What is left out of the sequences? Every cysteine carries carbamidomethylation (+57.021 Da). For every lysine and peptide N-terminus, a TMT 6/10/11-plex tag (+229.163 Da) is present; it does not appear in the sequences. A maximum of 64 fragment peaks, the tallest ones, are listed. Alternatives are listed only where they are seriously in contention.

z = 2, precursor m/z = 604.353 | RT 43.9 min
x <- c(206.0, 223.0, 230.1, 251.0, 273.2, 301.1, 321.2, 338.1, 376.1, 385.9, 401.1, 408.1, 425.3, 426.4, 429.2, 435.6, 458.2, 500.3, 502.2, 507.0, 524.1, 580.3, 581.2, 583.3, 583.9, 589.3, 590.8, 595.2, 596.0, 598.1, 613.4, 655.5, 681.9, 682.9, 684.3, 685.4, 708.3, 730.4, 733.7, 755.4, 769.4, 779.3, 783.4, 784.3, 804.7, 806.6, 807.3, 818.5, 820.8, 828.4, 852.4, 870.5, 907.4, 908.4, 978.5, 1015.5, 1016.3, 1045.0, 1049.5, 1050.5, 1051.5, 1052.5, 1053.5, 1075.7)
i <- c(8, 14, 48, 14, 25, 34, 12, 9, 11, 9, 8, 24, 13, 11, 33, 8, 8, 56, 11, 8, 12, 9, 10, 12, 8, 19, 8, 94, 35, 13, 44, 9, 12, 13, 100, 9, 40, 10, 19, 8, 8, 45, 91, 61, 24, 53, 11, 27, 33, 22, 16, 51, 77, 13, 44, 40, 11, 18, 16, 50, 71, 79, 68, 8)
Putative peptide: AQALAVSYR, 99%
Modified residues: only the fixed ones
Elemental formula: C51[13C]4H91N14[15N]O15
Share of listed intensity explained: 48%
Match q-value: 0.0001
Neutral mass: 1206.691 Da
Residues whose order the peaks leave open: Y8-R9
Assignments: y2 = 338.1; y3 = 425.3; y4 = 524.1; y5 = 595.2; y6 = 708.3; y7 = 779.3; y8 = 907.4; b1 = 301.1; b2 = 429.2; b3 = 500.3; b4 = 613.4; b5 = 684.3; b6 = 783.4; b7 = 870.5; y3-NH3 = 408.1; y4-NH3 = 507.0; b7-H2O = 852.4; b8-H2O = 1015.5; a1 = 273.2; a2 = 401.1; a6 = 755.4; b5 iso1 = 685.4; y8 iso1 = 908.4; b8-H2O iso1 = 1016.3

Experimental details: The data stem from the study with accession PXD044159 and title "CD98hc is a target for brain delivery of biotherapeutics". Species sampled: Homo sapiens. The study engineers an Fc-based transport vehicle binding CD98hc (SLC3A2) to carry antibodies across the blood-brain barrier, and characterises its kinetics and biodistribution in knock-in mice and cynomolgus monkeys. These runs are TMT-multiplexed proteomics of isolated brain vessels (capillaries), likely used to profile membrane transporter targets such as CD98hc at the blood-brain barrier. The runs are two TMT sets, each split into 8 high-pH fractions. Proteolysis was carried out with trypsin. The instrument in this experiment was Orbitrap Fusion; ions were fragmented by CID. Low-resolution MS/MS; allow 0.5 m/z on fragment masses.